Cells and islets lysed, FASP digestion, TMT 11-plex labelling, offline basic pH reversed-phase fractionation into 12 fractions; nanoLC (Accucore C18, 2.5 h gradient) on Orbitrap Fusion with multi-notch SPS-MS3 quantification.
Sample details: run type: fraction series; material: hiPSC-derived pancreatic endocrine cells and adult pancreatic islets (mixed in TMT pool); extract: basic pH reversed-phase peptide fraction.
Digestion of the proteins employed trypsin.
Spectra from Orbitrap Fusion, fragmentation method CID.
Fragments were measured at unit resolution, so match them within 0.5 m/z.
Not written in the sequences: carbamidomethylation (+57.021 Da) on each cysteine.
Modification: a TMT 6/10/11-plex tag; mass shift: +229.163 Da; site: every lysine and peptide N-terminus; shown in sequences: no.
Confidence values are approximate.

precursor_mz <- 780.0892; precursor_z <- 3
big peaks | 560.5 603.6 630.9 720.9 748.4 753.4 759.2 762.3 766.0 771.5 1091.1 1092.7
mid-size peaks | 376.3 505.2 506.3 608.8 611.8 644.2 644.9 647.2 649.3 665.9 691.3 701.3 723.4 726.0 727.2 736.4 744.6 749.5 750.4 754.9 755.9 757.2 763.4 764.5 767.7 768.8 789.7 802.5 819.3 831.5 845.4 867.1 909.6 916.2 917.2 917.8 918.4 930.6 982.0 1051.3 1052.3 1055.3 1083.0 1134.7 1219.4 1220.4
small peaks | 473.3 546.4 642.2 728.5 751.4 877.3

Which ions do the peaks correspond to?
y(1) +K at 376.3; y(3) +CL at 649.3; y(12)^2+ at 917.8; b(2) +CD at 505.2; b(4) +QE at 762.3; b(5)^2+ +K at 560.5; b(6)^2+ +P at 608.8; b(9)^2+ +APS at 736.4; b(11)^2+ +FA at 845.4; b(13)^2+ +CL at 982.0; b(2) 13C at 506.3; b(4) 13C at 763.4

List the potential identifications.
1. CDQEKPAPSFACLK - firm

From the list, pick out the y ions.
y1, y3 and y12.